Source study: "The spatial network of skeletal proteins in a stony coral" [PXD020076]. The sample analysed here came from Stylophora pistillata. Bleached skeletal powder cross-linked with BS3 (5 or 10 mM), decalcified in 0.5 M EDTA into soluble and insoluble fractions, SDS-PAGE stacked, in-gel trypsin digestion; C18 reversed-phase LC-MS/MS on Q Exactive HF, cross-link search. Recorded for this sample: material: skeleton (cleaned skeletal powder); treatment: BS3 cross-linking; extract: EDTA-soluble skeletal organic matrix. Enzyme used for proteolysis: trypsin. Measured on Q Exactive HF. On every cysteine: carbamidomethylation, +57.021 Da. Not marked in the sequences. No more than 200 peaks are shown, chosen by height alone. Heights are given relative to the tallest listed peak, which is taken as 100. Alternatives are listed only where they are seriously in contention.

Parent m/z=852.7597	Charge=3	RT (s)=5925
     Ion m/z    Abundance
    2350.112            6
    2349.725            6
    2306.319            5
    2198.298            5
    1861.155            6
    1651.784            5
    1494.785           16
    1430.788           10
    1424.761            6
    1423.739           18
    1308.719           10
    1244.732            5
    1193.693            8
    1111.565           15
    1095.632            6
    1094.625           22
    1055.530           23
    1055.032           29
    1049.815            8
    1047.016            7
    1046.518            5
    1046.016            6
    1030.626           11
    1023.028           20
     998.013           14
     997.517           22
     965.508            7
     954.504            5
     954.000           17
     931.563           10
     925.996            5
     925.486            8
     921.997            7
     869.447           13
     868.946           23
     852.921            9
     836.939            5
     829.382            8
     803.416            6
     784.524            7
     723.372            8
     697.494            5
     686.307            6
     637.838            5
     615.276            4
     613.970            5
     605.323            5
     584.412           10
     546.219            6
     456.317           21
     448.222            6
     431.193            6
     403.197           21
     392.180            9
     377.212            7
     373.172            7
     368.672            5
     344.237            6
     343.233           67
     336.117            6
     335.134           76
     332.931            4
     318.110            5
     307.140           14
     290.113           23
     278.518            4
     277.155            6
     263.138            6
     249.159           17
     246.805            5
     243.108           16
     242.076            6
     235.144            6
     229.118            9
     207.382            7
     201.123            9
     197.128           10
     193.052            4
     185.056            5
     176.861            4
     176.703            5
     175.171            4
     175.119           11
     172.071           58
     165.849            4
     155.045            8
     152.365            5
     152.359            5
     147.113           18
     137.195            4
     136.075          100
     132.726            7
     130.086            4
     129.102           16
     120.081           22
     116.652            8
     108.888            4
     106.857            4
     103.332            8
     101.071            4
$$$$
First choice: GNYLDSGINQADDVYM[Oxidation]SLKLPVK
Confidence: 99%
Chemical formula: C112H178N28O38S
Precursor error: -0.2 ppm
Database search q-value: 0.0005
Protein match: UPF0577 protein KIAA1324-like (AWC38_SpisGene5271, A0A2B4SJ47)
Location: 447-469
Organism: Stylophora pistillata
Measured neutral mass: 2555.257 Da
Peak identities:
101.071  Imm-Q
129.102  y(1)-H2O
130.086  y(1)-NH3
136.075  Imm-Y
147.113  y(1)
155.045  b(2)-NH3
172.071  b(2)
197.128  internal-PV
201.123  internal-SL
229.118  internal-LD
235.144  internal-VY-CO
243.108  internal-NQ
249.159  internal-YL-CO
263.138  internal-VY
277.155  internal-YL
307.140  a(3)
318.110  b(3)-NH3
335.134  b(3)
343.233  y(3)
344.237  y(3) iso1
373.172  internal-LDSG
392.180  internal-YLD
431.193  b(4)-NH3
448.222  b(4)
456.317  y(4)
546.219  b(5)-NH3
584.412  y(5)
697.494  y(6)
784.524  y(7)
803.416  y(14)-NH3^2
868.946  y(15)^2
869.447  y(15)^2 iso1
921.997  y(17)-CH4SO^2
925.486  y(16)^2
931.563  y(8)
954.000  y(17)^2
954.504  y(17)^2 iso1
997.517  y(18)^2
998.013  y(18)^2 iso1
1023.028  y(19)-CH4SO^2
1030.626  y(9)-CH4SO
1046.016  y(19)-H2O^2
1046.518  y(19)-H2O^2 iso1
1047.016  y(19)-H2O^2 iso2
1055.032  y(19)^2
1055.530  y(19)^2 iso1
1094.625  y(9)
1095.632  y(9) iso1
1111.565  y(20)^2
1193.693  y(10)
1308.719  y(11)
1423.739  y(12)
1430.788  y(13)-CH4SO
1494.785  y(13)